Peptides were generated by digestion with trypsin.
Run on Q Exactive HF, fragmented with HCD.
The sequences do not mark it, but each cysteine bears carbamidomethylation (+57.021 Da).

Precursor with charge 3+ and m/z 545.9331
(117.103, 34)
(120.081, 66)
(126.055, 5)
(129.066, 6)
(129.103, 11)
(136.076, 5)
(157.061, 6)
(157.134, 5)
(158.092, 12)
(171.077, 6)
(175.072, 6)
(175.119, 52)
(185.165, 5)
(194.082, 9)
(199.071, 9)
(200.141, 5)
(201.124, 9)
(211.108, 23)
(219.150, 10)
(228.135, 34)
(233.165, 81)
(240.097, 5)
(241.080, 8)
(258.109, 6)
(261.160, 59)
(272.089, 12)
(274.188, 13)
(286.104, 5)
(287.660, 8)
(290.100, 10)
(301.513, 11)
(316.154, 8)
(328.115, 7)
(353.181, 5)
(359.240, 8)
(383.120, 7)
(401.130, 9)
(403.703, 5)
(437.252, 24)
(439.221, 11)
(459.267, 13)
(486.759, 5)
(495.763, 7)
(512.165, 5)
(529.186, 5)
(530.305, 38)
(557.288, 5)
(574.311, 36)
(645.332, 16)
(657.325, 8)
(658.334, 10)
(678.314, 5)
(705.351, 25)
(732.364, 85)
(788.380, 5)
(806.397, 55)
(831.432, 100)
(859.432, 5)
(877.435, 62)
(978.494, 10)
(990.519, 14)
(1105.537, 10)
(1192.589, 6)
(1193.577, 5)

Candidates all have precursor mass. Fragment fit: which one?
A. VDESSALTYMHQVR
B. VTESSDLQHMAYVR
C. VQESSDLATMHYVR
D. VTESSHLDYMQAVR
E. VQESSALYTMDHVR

The answer is C.

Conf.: confident, 99%
Fragment matches:
m/z 136.076: imm Y
m/z 158.092: y1-NH3
m/z 175.119: y1
m/z 200.141: a2
m/z 211.108: b2-NH3
m/z 228.135: b2
m/z 272.089: int. SSD-H2O
m/z 274.188: y2
m/z 287.660: y4++
m/z 290.100: int. SSD
m/z 353.181: y5++
m/z 403.703: y6++
m/z 437.252: y3
m/z 439.221: y7++
m/z 486.759: y8-H2O++
m/z 495.763: y8++
m/z 557.288: y4-NH3
m/z 574.311: y4
m/z 705.351: y5
m/z 806.397: y6
m/z 859.432: y7-H2O
m/z 877.435: y7
m/z 990.519: y8
m/z 1192.589: y10